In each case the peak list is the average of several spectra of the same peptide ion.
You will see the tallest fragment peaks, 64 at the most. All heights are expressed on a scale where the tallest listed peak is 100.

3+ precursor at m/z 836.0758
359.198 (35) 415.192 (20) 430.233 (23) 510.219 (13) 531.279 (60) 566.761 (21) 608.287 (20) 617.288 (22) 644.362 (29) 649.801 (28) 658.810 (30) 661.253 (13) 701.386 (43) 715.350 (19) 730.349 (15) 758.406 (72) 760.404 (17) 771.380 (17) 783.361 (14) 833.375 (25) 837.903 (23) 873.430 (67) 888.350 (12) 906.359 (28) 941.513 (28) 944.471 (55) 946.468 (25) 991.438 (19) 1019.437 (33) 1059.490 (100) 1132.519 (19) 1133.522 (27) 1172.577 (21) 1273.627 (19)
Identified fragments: 359.20 y3 +SPR | 430.23 y4 +A | 531.28 y5 +T | 644.36 y6 +L | 701.39 y7 +G | 758.41 y8 +G | 873.43 y9 +D | 944.47 y10 +A | 1059.49 y11 +D | 1172.58 y12 +I | 1273.63 y13 +T | 415.19 b3 +IWD | 661.25 b5 +MD | 906.36 b8 +STG | 1019.44 b9 +L | 1132.52 b10 +L | 888.35 b8-H2O | 991.44 a9
Peptide call: IWDMDSTGLLTTIDADGGLTASPR
Chance of being right: 0.99
Modifications: none | Formula: C107H172N28O39S | Theoretical neutral mass: 2505.2057 Da | Backbone bonds with an ion: 16 of 23

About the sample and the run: Sample organism: Zea mays. Fragmented using CID.